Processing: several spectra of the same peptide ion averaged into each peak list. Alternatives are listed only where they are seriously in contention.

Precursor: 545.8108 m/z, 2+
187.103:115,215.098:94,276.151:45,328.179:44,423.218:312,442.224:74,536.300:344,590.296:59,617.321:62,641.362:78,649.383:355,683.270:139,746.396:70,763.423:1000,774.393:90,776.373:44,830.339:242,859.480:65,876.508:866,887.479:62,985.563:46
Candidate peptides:
* DVINLIFEK - 99%
Modified residues: none
Chemical formula: C51H83N11O15
Theoretical neutral mass: 1089.6070 Da
Matched intensity: 80%
Bond coverage: 6 of 8
Stretches of unproven order: D1-V2, E8-K9
Peak annotations: 187.103 a2 | 215.098 b2 | 276.151 y2 | 328.179 b3 | 423.218 y3 | 442.224 b4 | 536.300 y4 | 649.383 y5 | 746.396 y6-NH3 | 763.423 y6 | 859.480 y7-NH3 | 876.508 y7

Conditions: The sample derives from Zea mays. The fragments were produced by CID.